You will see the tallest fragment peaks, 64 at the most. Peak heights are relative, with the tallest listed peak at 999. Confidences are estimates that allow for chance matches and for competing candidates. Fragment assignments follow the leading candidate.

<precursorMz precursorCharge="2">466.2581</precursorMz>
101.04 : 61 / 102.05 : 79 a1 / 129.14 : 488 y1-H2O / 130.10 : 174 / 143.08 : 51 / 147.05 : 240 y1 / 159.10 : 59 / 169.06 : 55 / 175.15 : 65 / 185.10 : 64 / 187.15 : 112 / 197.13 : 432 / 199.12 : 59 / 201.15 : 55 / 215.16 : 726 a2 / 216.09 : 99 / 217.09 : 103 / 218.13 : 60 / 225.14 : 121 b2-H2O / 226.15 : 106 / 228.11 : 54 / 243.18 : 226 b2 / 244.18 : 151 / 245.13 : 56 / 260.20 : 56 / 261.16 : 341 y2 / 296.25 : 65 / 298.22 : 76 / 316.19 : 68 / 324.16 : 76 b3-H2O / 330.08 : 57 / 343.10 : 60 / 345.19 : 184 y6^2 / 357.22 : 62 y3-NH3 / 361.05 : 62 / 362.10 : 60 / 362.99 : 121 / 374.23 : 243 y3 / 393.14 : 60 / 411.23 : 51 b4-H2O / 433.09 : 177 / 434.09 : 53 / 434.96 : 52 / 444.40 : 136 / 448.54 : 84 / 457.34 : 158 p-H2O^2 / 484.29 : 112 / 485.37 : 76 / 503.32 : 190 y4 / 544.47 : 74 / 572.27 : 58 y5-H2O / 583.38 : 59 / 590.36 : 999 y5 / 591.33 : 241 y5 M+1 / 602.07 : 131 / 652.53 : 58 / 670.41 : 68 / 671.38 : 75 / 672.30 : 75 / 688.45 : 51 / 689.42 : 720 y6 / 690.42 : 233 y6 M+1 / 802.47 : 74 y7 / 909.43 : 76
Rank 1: EIVSEINK
ID confidence: very high
Modified residues: none
Elemental formula: C40H70N10O15
Mass error: -0.6 ppm
Explained intensity: 59%
Bonds covered: 7 of 7
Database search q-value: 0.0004
Protein's organism: Ruminiclostridium cellulolyticum

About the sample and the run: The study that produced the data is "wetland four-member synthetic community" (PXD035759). Experimental condition: organism: Ruminiclostridium cellulolyticum + Desulfovibrio vulgaris + Methanospirillum hungatei + Methanosaeta concilii; strain: H10 + Hildenborough + JF-1 + GP6; material: cells (quad-culture cell pellet); medium: modified VM medium with 10 g/L cellulose. Digestion: trypsin. Fragment spectra were generated by HCD and measured on LTQ Orbitrap Elite. Expect fragment mass errors of up to 0.5 m/z.